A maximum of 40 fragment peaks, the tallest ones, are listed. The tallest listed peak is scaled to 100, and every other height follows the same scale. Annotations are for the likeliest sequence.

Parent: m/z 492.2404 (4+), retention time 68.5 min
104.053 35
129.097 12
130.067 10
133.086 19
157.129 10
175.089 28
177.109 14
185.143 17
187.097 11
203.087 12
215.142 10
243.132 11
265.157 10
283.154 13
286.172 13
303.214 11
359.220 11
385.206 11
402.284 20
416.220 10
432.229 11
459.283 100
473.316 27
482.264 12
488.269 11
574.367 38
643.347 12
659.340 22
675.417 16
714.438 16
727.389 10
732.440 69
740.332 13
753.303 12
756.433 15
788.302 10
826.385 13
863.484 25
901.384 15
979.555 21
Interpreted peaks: 303.21 is y2 +RK, 402.28 is y3 +V, 473.32 is y4 +A, 574.37 is y5 +T, 675.42 is y6 +T, 732.44 is y7 +G, 863.48 is y8 +M, 203.09 is b2 +MA, 714.44 is y7-H2O, 175.09 is a2, 104.05 is imm M
Proposed peptide: MALEGKDDNEMGTTAVRK
Match confidence: good
PTMs: none | Calculated monoisotopic mass: 1964.9296 Da | Intensity explained: 39% | Bonds covered: 8 of 17 | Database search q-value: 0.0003

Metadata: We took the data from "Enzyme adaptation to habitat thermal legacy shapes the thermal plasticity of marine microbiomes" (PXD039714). Sample details: organism: marine sediment microbial community; material: marine sediment proteome. The protein sample was treated with trypsin for digestion. Spectra were acquired on TripleTOF 5600.